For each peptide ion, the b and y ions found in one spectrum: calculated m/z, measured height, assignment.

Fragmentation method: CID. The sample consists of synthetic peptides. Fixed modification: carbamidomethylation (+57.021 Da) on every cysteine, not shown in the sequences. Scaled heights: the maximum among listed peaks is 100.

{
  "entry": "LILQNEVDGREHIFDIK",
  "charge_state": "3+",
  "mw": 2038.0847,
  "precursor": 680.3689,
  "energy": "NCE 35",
  "mzs": [227.175,260.197,261.650,340.259,522.292,557.804,615.317,635.376,664.852,702.865,729.373,759.407,786.394,832.941,850.424,890.455,906.966,925.499,946.997,963.508],
  "intensities": [4,15,2,1,1,7,2,2,2,2,2,4,16,1,16,100,91,3,3,3],
  "label": ["b2","y2","y4 2+","b3","y4","y9 2+","y10 2+","y5","y11 2+","b12 2+","y12 2+","b13 2+","y13 2+","b14 2+","y14 2+","b15 2+","y15 2+","b8","b16 2+","y16 2+"]
}

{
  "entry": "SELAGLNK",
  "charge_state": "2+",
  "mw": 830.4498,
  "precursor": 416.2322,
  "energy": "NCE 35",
  "mzs": [217.082,261.156,308.195,330.166,372.716,374.240,401.203,431.261,458.225,502.298,571.309,615.382,685.352],
  "intensities": [53,4,3,19,2,2,15,24,1,39,4,100,2],
  "label": ["b2","y2","y6 2+","b3","y7 2+","y3","b4","y4","b5","y5","b6","y6","b7"]
}

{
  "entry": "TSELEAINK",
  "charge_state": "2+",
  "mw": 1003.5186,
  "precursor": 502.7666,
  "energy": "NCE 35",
  "mzs": [189.087,261.156,318.130,344.205,374.240,408.727,431.214,445.277,452.243,560.256,574.320,631.293,687.404,744.377,816.446,858.420,903.478],
  "intensities": [31,33,22,2,22,9,29,76,9,18,71,13,78,22,100,11,7],
  "label": ["b2","y2","b3","y6 2+","y3","y7 2+","b4","y4","y8 2+","b5","y5","b6","y6","b7","y7","b8","y8"]
}

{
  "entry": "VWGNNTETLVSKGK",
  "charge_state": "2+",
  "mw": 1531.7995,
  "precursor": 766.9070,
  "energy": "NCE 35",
  "mzs": [286.155,332.229,343.176,419.261,457.219,518.330,538.801,571.262,595.822,624.333,631.414,672.310,693.854,717.373,732.461,801.353,861.504,902.400,962.552,1015.484,1076.595,1114.553,1190.638,1201.585,1247.659,1329.680,1386.701],
  "intensities": [14,6,2,32,3,18,4,6,9,100,8,8,9,95,26,4,14,2,17,6,12,13,9,5,75,4,6],
  "label": ["b2","y3","b3","y4","b4","y5","y10 2+","b5","y11 2+","y12 2+","y6","b6","b13 2+","y13 2+","y7","b7","y8","b8","y9","b9","y10","b10","y11","b11","y12","b12","b13"]
}

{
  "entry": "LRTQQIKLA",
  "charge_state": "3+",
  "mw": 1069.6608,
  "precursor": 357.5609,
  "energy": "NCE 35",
  "mzs": [186.124,203.139,222.663,250.153,270.192,286.692,314.182,331.234,350.721,370.724,371.240,401.245,434.772,444.318,479.296,491.314,499.299,572.377,627.357,740.441],
  "intensities": [3,7,6,35,44,24,64,49,3,11,9,39,9,100,17,72,30,41,10,2],
  "label": ["b3 2+","y2","y4 2+","b4 2+","b2","y5 2+","b5 2+","y3","y6 2+","b6 2+","b3","y7 2+","b7 2+","y4","y8 2+","b8 2+","b4","y5","b5","b6"]
}

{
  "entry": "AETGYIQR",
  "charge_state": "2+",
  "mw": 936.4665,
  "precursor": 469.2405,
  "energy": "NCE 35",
  "mzs": [175.119,201.087,302.135,303.178,369.201,416.262,433.722,522.219,579.325,635.304,636.346,737.394,763.362],
  "intensities": [12,41,12,12,53,29,6,12,12,18,35,100,6],
  "label": ["y1","b2","b3","y2","y6 2+","y3","y7 2+","b5","y4","b6","y5","y6","b7"]
}

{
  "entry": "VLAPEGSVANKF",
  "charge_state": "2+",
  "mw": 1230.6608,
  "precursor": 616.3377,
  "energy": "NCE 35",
  "mzs": [213.160,284.197,294.181,408.224,474.743,479.261,510.292,533.798,567.314,578.330,654.346,665.362,722.383,753.414,824.451,851.426,938.494,948.479,1019.516,1066.589,1132.600],
  "intensities": [22,25,5,6,84,9,100,3,5,3,3,3,9,7,7,3,11,82,51,2,1],
  "label": ["b2","b3","y2","y3","y9 2+","y4","b5","b11 2+","b6","y5","b7","y6","y7","b8","b9","y8","b10","y9","y10","b11","y11"]
}

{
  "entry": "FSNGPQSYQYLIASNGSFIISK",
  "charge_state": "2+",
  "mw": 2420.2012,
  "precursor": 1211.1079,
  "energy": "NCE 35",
  "mzs": [347.229,460.313,607.381,631.283,694.413,718.315,751.435,865.478,881.379,952.510,1008.525,1009.437,1023.547,1037.036,1094.058,1136.631,1137.574,1172.501,1249.715,1285.585,1398.669,1412.778,1469.706,1540.837,1556.738,1670.781,1703.900,1727.802,1790.932,1814.834,1961.903],
  "intensities": [2,3,3,2,3,1,8,13,2,42,12,8,100,7,5,39,23,9,26,10,27,22,12,22,3,3,9,2,9,1,1],
  "label": ["y3","y4","y5","b6","y6","b7","y7","y8","b8","y9","y18 2+","b9","y10","y19 2+","y20 2+","y11","y21 2+","b10","y12","b11","b12","y13","b13","y14","b14","b15","y15","b16","y16","b17","b18"]
}

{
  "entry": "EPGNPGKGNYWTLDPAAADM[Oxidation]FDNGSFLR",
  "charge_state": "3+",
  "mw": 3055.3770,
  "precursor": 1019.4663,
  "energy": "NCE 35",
  "mzs": [369.182,398.167,426.204,435.271,507.736,522.303,551.753,552.241,579.325,600.775,609.266,644.785,651.299,680.336,693.368,707.841,715.822,737.358,764.348,765.355,808.395,813.881,821.862,849.400,851.401,878.404,884.918,920.437,928.928,955.463,977.950,1051.468,1102.499,1103.499,1125.002,1160.521,1182.516,1189.031,1200.543,1217.526,1239.537,1253.079,1268.048,1281.589,1288.563,1301.591,1311.564,1330.116,1359.600,1385.098,1387.137,1414.675,1415.648,1430.637,1441.640,1464.174,1527.690,1529.702,1642.717,1697.792],
  "intensities": [1,2,5,8,2,5,2,3,14,3,3,7,2,8,11,4,4,4,100,66,15,5,10,9,3,7,15,15,9,17,11,3,15,14,6,3,15,5,10,33,3,3,11,3,38,6,3,7,17,5,3,7,7,5,4,5,30,47,11,2],
  "label": ["b8 2+","b4","b9 2+","y3","b10 2+","y4","y9 2+","b6","y5","b11 2+","y10 2+","y11 2+","b12 2+","b7","y6","b13 2+","y13 2+","b8","y14 2+","b14 2+","y7","b15 2+","y15 2+","b16 2+","b9","y16 2+","b17 2+","b18 2+","y17 2+","y8","b19 2+","b20 2+","y9","y19 2+","b21 2+","y20 2+","b22 2+","y21 2+","b11","y10","b23 2+","y22 2+","b24 2+","y23 2+","y11","b12","b25 2+","y24 2+","y12","b26 2+","y25 2+","b13","y26 2+","y13","b27 2+","y27 2+","y14","b14","y15","b16"]
}

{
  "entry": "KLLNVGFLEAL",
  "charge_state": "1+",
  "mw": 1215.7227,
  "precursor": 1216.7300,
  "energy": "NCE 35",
  "mzs": [469.313,568.382,625.403,748.424,772.472,862.467,885.556,975.551,1014.598,1085.635,1088.635],
  "intensities": [4,15,6,3,22,4,42,4,77,100,3],
  "label": ["b4","b5","b6","y7","b7","y8","b8","y9","b9","b10","y10"]
}